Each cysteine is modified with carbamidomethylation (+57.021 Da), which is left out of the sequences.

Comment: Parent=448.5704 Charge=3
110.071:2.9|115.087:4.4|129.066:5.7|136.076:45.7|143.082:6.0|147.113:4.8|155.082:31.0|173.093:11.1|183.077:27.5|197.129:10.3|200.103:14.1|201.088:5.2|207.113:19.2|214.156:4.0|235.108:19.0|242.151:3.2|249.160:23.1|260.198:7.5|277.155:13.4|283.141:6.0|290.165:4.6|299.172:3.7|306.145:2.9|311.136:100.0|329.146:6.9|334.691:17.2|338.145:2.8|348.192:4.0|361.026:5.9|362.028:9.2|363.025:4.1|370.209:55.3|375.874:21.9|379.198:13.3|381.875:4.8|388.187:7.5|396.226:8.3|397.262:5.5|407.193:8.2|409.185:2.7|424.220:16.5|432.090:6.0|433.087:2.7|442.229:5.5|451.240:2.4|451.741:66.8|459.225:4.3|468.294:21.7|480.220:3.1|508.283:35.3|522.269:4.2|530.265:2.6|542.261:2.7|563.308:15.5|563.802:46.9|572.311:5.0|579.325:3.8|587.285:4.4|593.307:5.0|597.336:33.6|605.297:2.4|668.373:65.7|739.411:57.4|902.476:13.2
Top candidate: EAQLYAAQ[+0.9840]AHLK (confident, 99%)
Molecular formula: C60H94N16O19
Calculated monoisotopic mass: 1342.6881 Da
Mass error: +0.9 ppm
Share of listed intensity explained: 80%
Bonds covered: 9 of 11
Residues the ladder does not order: E1-A2, A9-H10
Fragment assignments:
110.071:2.9 = H immonium|115.087:4.4 = int AA-CO|129.066:5.7 = unknown|136.076:45.7 = Y immonium|143.082:6.0 = int AA|147.113:4.8 = y(1)+|155.082:31.0 = unknown|173.093:11.1 = a(2)+|183.077:27.5 = b(2)-H2O+|197.129:10.3 = unknown|200.103:14.1 = int AQ|201.088:5.2 = b(2)+|207.113:19.2 = int YA-CO|214.156:4.0 = int QL-CO|235.108:19.0 = int YA|242.151:3.2 = int QL|249.160:23.1 = int LY-CO|260.198:7.5 = y(2)+|277.155:13.4 = int LY|283.141:6.0 = unknown|290.165:4.6 = unknown|299.172:3.7 = y(5)++|306.145:2.9 = int YAA|311.136:100.0 = b(3)-H2O+|329.146:6.9 = b(3)+|334.691:17.2 = y(6)++|338.145:2.8 = int Q[+0.9840]AH|348.192:4.0 = int LYA|361.026:5.9 = unknown|362.028:9.2 = unknown|363.025:4.1 = unknown|370.209:55.3 = y(7)++|375.874:21.9 = unknown|379.198:13.3 = unknown|381.875:4.8 = y(10)+++|388.187:7.5 = unknown|396.226:8.3 = unknown|397.262:5.5 = unknown|407.193:8.2 = unknown|409.185:2.7 = int AQ[+0.9840]AH|424.220:16.5 = b(4)-H2O+|432.090:6.0 = unknown|433.087:2.7 = unknown|442.229:5.5 = b(4)+|451.240:2.4 = unknown|451.741:66.8 = y(8)++|459.225:4.3 = unknown|468.294:21.7 = y(4)+|480.220:3.1 = unknown|508.283:35.3 = y(9)++|522.269:4.2 = unknown|530.265:2.6 = unknown|542.261:2.7 = unknown|563.308:15.5 = unknown|563.802:46.9 = y(10)-NH3++|572.311:5.0 = y(10)++|579.325:3.8 = unknown|587.285:4.4 = b(5)-H2O+|593.307:5.0 = unknown|597.336:33.6 = y(5)+|605.297:2.4 = b(5)+|668.373:65.7 = y(6)+|739.411:57.4 = y(7)+|902.476:13.2 = y(8)+

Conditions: Material from Homo sapiens was analysed. Protein digestion was performed with trypsin. MS/MS fragmentation: HCD.